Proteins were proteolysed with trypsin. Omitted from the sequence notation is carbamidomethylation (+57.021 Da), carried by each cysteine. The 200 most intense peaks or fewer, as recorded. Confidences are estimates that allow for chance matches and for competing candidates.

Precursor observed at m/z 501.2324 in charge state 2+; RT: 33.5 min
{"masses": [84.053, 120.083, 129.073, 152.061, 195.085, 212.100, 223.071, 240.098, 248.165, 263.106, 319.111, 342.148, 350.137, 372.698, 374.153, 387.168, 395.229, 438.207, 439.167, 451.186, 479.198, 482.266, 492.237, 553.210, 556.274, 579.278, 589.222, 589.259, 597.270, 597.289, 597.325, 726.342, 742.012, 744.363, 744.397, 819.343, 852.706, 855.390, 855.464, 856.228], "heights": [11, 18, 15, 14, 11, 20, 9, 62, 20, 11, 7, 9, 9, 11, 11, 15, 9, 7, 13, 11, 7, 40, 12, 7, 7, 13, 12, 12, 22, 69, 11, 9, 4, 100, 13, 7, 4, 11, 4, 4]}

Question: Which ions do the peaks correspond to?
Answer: 248.165 -> y(2) +TK | 395.229 -> y(3) +F | 482.266 -> y(4) +S | 597.289 -> y(5) +D | 744.363 -> y(6) +F | 579.278 -> y(5)-H2O | 726.342 -> y(6)-H2O | 855.390 -> y(7)-NH3 | 240.098 -> b(2)-H2O | 387.168 -> b(3)-H2O | 589.222 -> b(5)-H2O | 492.237 -> precursor-H2O++ | 263.106 -> int FD | 350.137 -> int FDS | 451.186 -> int DSFT | 120.083 -> F immonium

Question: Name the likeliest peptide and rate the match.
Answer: EQFDSFTK [0.99]

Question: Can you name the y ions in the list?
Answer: y2, y3, y4, y5 and y6.